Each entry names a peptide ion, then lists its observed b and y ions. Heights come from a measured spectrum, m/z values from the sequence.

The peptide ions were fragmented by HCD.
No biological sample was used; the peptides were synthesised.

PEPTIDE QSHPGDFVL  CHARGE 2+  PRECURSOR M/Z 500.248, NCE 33
(769.326,100) b7,
(132.102,53) y1,
(622.258,29) b6,
(353.157,26) b3,
(868.395,18) b8,
(231.170,10) y2,
(311.633,7) b6^2,
(385.167,4) b7^2,
(507.231,2) b5,
(647.340,2) y6

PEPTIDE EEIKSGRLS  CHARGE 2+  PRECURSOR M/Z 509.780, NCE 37
(519.289,100) y5,
(647.383,78) y6,
(259.092,31) b2,
(760.468,31) y7,
(106.050,20) y1,
(432.257,20) y4,
(500.271,20) b4,
(324.195,14) y6^2,
(457.259,9) b8^2,
(219.134,6) y2,
(380.737,5) y7^2,
(400.717,4) b7^2,
(889.510,3) y8,
(375.235,2) y3

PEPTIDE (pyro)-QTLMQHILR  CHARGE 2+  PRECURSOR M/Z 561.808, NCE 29
(538.346,100) y4,
(666.405,71) y5,
(288.203,45) y2,
(401.287,38) y3,
(175.119,34) y1,
(399.226,34) y6^2,
(797.445,28) y6,
(326.171,25) b3,
(722.329,25) b6,
(455.768,19) y7^2,
(457.212,18) b4,
(835.413,16) b7,
(948.497,12) b8,
(333.706,9) y5^2,
(269.677,7) y4^2,
(506.292,3) y8^2,
(585.270,3) b5,
(910.529,3) y7,
(213.087,1) b2

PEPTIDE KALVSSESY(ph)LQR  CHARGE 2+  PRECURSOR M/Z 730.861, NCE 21
(1049.430,100) y8,
(412.292,65) b4,
(1148.498,41) y9,
(746.323,32) y5,
(962.398,29) y7,
(313.223,24) b3,
(1261.582,24) y10,
(1332.620,22) y11,
(715.398,17) b7,
(175.119,14) y1,
(666.813,14) y11^2,
(1286.603,12) b11,
(499.324,9) b5,
(875.366,8) y6,
(200.139,7) b2,
(586.356,6) b6,
(416.262,5) y3

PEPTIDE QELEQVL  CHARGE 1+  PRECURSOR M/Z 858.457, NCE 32
(371.193,100) b3,
(258.108,98) b2,
(500.235,34) b4,
(628.294,20) b5,
(132.102,11) y1,
(359.229,10) y3,
(727.362,10) b6,
(231.170,7) y2

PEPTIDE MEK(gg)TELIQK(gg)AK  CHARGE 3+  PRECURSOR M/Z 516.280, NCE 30
(588.346,100) y4,
(846.403,62) b6,
(460.288,50) y3,
(701.430,49) y5,
(733.319,21) b5,
(218.150,16) y2,
(814.515,15) y6,
(643.875,13) y9^2,
(147.113,11) y1,
(351.219,11) y5^2,
(503.228,9) b3,
(261.090,8) b2,
(959.487,8) b7,
(423.705,6) b6^2,
(943.557,6) y7,
(1044.605,6) y8,
(604.276,5) b4,
(708.396,5) y10^2,
(294.677,4) y4^2,
(367.163,4) b5^2

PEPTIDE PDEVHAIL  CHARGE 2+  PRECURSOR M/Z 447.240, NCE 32
(289.632,100) b5^2,
(325.151,39) b6^2,
(649.294,29) b6,
(578.257,24) b5,
(441.198,13) b4,
(342.130,12) b3,
(213.087,7) b2,
(245.186,6) y2,
(132.102,5) y1,
(453.282,5) y4,
(796.420,5) y7,
(381.693,3) b7^2,
(552.350,2) y5,
(762.378,2) b7

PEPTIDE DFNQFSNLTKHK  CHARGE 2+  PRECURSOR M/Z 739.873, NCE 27
(608.825,100) y10^2,
(827.473,100) y7,
(974.542,100) y8,
(284.172,75) y2,
(263.103,50) b2,
(505.204,50) b4,
(682.359,50) y11^2,
(147.113,25) y1,
(377.146,25) b3,
(551.804,25) y9^2,
(1102.600,25) y9

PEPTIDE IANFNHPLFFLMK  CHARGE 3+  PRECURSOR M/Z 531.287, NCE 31
(739.884,100) y12^2,
(704.366,57) y11^2,
(895.511,43) y7,
(185.128,18) b2,
(278.153,17) y2,
(147.113,16) y1,
(685.374,14) y5,
(647.344,13) y10^2,
(573.810,11) y9^2,
(1032.570,10) y8,
(1201.615,9) b10,
(448.259,7) y7^2,
(516.789,7) y8^2,
(538.306,6) y4,
(1146.613,6) y9,
(391.237,5) y3,
(299.171,2) b3,
(697.342,1) b6

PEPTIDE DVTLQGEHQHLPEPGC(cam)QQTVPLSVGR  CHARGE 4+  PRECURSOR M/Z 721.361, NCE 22
(628.378,100) y6,
(314.692,26) y6^2,
(719.332,23) b19^3,
(742.860,18) b13^2,
(743.357,15) b7,
(828.494,9) y8,
(727.446,8) y7,
(629.812,7) b11^2,
(685.650,7) b18^3,
(899.912,6) b16^2,
(963.942,6) b17^2,
(1128.029,6) b20^2,
(1078.495,5) b19^2,
(1027.971,4) b18^2,
(215.103,3) b2,
(364.227,3) y7^2,
(418.241,3) y4,
(642.964,3) b17^3,
(819.897,3) b15^2,
(531.325,2) y5,
(600.277,2) b16^3,
(956.552,2) y9,
(573.270,1) b10^2

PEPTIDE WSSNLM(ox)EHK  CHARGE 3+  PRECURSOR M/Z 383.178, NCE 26
(481.224,100) y8^2,
(560.250,41) y4,
(437.708,30) y7^2,
(394.192,22) y6^2,
(413.214,20) y3,
(284.172,19) y2,
(147.113,18) y1,
(673.334,18) y5,
(787.377,16) y6,
(337.171,15) y5^2,
(280.628,5) y4^2,
(274.119,3) b2,
(475.194,3) b4,
(142.589,2) y2^2,
(588.278,2) b5,
(874.409,2) y7,
(361.151,1) b3

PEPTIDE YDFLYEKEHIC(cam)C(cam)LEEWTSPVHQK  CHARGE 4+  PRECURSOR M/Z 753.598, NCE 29
(608.352,100) y5,
(695.383,84) y6,
(796.431,66) y7,
(1015.437,55) b15^2,
(426.166,41) b3,
(304.679,35) y5^2,
(279.098,33) b2,
(412.230,31) y3,
(348.195,28) y6^2,
(950.916,27) b14^2,
(982.510,20) y8,
(539.250,15) b4,
(829.853,14) b12^2,
(886.395,14) b13^2,
(147.113,13) y1,
(275.171,13) y2,
(398.719,11) y7^2,
(749.837,11) b11^2,
(1111.553,10) y9,
(831.356,9) b6,
(491.759,8) y8^2,
(825.047,7) y19^3,
(837.374,7) y13^2,
(911.765,7) y21^3,
(955.760,7) b22^3,
(613.280,6) b9^2,
(702.313,6) b5,
(1108.477,6) b16^2,
(1338.636,6) b10,
(556.280,5) y9^2,
(862.742,5) y20^3,
(770.693,4) y18^3,
(950.107,4) y22^3,
(1225.552,4) b9,
(1240.596,4) y10,
(669.822,3) b10^2

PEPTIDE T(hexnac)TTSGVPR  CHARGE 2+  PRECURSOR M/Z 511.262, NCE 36
(616.341,100) y6,
(515.294,57) y5,
(272.172,56) y2,
(428.262,39) y4,
(717.389,11) y7,
(371.240,3) y3

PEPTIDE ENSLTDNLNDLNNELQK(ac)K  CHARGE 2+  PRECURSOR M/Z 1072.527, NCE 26
(1257.643,100) y10,
(915.489,79) y7,
(317.218,75) y2,
(1143.600,54) y9,
(445.277,49) y3,
(558.361,49) y4,
(1028.573,42) y8,
(331.125,39) b3,
(801.446,39) y6,
(1700.845,36) y14,
(1370.727,35) y11,
(1599.797,35) y13,
(1484.770,30) y12,
(687.404,24) y5,
(147.113,20) y1,
(444.209,16) b4,
(887.411,16) b8,
(244.093,12) b2,
(660.284,9) b6,
(774.326,7) b7,
(950.984,7) y16^2,
(545.257,5) b5,
(1001.453,4) b9,
(1229.564,4) b11,
(850.926,3) y14^2,
(1116.480,3) b10